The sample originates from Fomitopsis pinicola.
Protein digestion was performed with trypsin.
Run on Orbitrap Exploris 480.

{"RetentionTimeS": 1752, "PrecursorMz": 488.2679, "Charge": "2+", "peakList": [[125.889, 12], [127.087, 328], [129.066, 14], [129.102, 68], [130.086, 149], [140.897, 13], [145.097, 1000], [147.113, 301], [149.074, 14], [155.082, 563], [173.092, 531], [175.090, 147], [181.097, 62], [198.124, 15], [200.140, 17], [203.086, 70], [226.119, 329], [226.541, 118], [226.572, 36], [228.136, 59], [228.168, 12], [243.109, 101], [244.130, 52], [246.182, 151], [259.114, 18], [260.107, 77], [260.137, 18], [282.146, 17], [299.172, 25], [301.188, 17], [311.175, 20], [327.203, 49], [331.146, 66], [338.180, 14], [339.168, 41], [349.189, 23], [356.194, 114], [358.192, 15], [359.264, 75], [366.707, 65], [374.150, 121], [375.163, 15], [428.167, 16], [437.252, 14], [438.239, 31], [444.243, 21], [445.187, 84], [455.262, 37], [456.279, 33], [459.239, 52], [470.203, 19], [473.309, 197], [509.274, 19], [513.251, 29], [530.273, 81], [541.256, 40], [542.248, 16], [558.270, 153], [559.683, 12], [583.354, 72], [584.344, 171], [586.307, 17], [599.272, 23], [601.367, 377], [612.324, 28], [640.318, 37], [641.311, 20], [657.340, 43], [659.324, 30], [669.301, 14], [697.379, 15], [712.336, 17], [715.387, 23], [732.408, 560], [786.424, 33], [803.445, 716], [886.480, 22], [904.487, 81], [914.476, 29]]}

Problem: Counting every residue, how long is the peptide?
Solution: Peptide length = 9 residues.

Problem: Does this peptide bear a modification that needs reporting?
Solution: Negative.

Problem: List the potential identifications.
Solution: ATAMQNLVK - 99%

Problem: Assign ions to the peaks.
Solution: [(145.097, "a2"), (803.445, "y7"), (155.082, "b2-H2O"), (732.408, "y6"), (173.092, "b2"), (601.367, "y5"), (226.119, "b3-H2O"), (147.113, "y1"), (473.309, "y4"), (584.344, "y5-NH3"), (246.182, "y2"), (130.086, "y1-NH3"), (175.090, "int AM-CO"), (374.150, "int MQN"), (356.194, "int QNL"), (243.109, "int QN"), (445.187, "int AMQN"), (904.487, "y8"), (260.107, "int MQ"), (359.264, "y3"), (203.086, "int AM"), (129.102, "y1-H2O"), (331.146, "int AMQ"), (366.707, "y6++"), (228.136, "int NL"), (244.130, "b3"), (327.203, "int NLV"), (455.262, "int QNLV"), (786.424, "y7-NH3"), (456.279, "y4-NH3"), (715.387, "y6-NH3"), (886.480, "y8-H2O"), (301.188, "y5++"), (200.140, "int NL-CO"), (358.192, "y6-NH3++")]

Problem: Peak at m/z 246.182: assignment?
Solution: m/z 246.182 is y2: the last 2 residues (VK), charge 1+.

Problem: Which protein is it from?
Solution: Beta-xylanase (DAEQUDRAFT_671794, A0A165PJZ2, Daedalea quercina), residues 221 to 229; number of other genes with the same peptide: 1.